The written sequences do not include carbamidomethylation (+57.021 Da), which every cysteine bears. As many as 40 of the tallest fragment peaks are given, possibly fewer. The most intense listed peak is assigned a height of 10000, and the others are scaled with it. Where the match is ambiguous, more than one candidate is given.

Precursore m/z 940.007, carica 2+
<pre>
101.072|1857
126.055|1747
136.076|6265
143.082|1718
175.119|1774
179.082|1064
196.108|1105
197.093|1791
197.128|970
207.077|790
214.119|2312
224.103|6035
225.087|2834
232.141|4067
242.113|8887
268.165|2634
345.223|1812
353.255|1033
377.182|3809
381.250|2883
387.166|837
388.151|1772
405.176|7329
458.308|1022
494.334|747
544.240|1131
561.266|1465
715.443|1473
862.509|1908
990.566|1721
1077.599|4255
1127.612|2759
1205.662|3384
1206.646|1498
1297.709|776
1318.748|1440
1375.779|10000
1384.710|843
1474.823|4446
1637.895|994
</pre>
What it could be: {"[Acetyl]-QAYVGLQSQFGSLLLGR": 0.25, "none of these": 0.75}
Fragment ions: 101.072 -> immonium Q | 136.076 -> immonium Y | 143.082 -> a1 | 175.119 -> y1 | 214.119 -> a2 | 224.103 -> b2-H2O | 225.087 -> b2-NH3 | 232.141 -> y2 | 242.113 -> b2 | 345.223 -> y3 | 377.182 -> a3 | 387.166 -> b3-H2O | 388.151 -> b3-NH3 | 405.176 -> b3 | 458.308 -> y4 | 544.240 -> b5-NH3 | 561.266 -> b5 | 715.443 -> y7 | 862.509 -> y8 | 990.566 -> y9 | 1077.599 -> y10 | 1205.662 -> y11 | 1318.748 -> y12 | 1375.779 -> y13 | 1474.823 -> y14 | 1637.895 -> y15

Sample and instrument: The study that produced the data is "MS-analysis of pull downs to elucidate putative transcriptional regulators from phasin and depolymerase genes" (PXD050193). Derived from Cupriavidus necator H16. Experimental condition: strain: Re2058/pCB113 (derived from H16); material: promoter pull-down eluate from crude protein extract; medium: mineral salts medium with canola oil and urea; treatment: promoter DNA pull-down. Digestion: trypsin. Run on Q Exactive HF. Multiply charged fragments may be listed at their singly charged m/z, since the data were charge-deconvoluted.